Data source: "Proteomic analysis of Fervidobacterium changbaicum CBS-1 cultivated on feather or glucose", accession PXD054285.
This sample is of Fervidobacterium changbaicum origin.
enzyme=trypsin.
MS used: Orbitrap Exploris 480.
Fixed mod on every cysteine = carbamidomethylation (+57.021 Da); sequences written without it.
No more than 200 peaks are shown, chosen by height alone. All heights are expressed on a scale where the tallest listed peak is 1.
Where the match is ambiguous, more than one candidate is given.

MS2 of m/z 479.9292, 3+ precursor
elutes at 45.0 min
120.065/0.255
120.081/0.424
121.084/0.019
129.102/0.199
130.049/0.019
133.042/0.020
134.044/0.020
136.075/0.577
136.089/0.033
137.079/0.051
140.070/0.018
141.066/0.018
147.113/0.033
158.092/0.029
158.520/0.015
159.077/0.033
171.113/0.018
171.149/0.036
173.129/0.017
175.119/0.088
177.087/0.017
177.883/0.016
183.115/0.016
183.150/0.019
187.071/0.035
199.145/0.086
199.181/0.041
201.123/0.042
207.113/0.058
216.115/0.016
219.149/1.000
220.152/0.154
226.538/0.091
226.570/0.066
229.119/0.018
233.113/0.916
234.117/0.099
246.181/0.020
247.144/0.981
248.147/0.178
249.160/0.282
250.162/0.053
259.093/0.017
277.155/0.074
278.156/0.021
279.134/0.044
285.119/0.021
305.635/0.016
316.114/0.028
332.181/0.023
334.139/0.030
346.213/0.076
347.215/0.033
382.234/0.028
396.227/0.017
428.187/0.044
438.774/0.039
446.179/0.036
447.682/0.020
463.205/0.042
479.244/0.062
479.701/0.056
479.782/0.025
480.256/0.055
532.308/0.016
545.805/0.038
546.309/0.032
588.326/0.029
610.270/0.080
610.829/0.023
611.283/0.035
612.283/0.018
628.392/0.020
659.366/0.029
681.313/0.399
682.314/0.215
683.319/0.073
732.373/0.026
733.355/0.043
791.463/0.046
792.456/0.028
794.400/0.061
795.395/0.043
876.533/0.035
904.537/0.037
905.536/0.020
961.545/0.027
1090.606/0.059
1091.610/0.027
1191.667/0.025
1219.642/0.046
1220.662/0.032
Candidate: FKRPVYIGEEVT 0.90
Formula: C67H104N16O19 | Calculated monoisotopic mass: 1436.7664 Da | Intensity explained: 20% | Backbone bonds with an ion: 6 of 11 | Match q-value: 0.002 | Protein match: Enoyl-CoA hydratase (CBS1_00025, A0ABX5QV93) | Protein positions: 84-95 | Protein's organism: Fervidobacterium changbaicum | Measured neutral mass: 1436.766 Da | Specificity: one end was not made by the enzyme | Order not shown by the fragments: F1-V5, G8-E9
Peaks accounted for: 120.07 [y1] | 628.39 [b5] | 791.46 [b6] | 396.23 [b6++] | 904.54 [b7] | 1090.61 [b9] | 545.81 [b9++] | 1219.64 [b10] | 201.12 [y2-H2O] | 316.11 [int. GEE] | 120.08 [imm F] | 136.08 [imm Y] | 121.08 [imm F M+1] | 137.08 [imm Y M+1] | 546.31 [b9++ M+1] | 905.54 [b7 M+1] | 1091.61 [b9 M+1]